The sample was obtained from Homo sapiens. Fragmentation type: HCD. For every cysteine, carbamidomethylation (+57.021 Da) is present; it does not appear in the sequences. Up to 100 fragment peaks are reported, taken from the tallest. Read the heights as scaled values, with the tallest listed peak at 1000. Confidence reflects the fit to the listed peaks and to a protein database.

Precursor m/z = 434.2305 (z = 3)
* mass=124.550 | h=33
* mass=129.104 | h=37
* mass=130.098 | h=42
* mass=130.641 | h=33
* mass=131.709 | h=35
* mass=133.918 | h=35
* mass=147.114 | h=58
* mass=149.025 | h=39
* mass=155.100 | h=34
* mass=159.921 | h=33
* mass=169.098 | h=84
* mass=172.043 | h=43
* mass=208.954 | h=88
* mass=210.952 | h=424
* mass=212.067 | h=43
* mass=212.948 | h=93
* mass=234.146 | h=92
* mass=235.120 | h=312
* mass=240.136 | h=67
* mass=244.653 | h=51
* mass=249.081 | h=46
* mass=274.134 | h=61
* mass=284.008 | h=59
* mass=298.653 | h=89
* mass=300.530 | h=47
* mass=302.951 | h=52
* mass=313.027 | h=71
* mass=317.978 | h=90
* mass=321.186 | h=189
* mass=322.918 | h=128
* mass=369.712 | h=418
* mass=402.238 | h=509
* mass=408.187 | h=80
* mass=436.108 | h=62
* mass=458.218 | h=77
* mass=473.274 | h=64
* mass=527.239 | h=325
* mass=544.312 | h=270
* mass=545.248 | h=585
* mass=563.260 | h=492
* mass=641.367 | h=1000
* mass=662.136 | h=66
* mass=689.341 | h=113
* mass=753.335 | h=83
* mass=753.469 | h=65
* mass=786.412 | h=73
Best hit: HPGPSSPPAAPASK
ID confidence: 0.99
Lower-ranked matches: none close
Modified residues: none
Molecular formula: C57H89N17O18
Monoisotopic mass: 1299.6571 Da
Error: +9.6 ppm
Explained intensity: 64%
Bonds covered: 8 of 13
Protein's organism: Homo sapiens
Precursor neutral mass: 1299.670 Da
Order not fixed by the main ion series: H1-P2, G3-S6, P11-A12
Fragment assignments:
147.11  y1
234.15  y2
402.24  y4
473.27  y5
544.31  y6
641.37  y7
321.19  y7++
369.71  y8++
235.12  b2
563.26  b6
129.10  y1-H2O
274.13  b3-H2O
458.22  b5-H2O
545.25  b6-H2O
169.10  internal-PA
240.14  internal-PAA